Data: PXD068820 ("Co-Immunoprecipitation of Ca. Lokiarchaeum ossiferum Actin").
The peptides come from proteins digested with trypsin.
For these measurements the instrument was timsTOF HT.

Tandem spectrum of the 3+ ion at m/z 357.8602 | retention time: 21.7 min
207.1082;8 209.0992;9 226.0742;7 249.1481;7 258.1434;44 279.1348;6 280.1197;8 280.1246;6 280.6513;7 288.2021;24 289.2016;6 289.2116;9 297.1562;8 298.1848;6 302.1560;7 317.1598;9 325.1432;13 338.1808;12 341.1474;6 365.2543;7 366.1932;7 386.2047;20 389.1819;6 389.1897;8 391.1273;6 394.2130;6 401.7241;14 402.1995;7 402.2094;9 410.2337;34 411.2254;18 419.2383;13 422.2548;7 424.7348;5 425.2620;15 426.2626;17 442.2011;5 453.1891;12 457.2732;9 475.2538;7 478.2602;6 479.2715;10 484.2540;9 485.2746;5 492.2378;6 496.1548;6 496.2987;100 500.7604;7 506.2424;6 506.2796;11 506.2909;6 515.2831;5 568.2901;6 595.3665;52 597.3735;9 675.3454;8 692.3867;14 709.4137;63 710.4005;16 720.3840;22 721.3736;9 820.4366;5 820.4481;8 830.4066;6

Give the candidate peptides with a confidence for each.
AYQNVAHIR
Posterior probability: 0.99

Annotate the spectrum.
y4 at 496.30 | y6 at 709.41 | y5 at 595.37 | y2 at 288.20 | y3 at 425.26 | y6-NH3 at 692.39 | y7²⁺ at 419.24 | y4-NH3 at 479.27 | y7-NH3 at 820.45 | y5²⁺ at 298.18

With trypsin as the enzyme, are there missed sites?
No, none.

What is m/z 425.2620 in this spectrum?
What appears at m/z 425.2620 is y3, namely the last 3 residues (HIR), charge 1+.

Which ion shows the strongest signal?
The ion y4 gives the peak at m/z 496.2987; it corresponds to the last 4 residues (AHIR), charge 1+.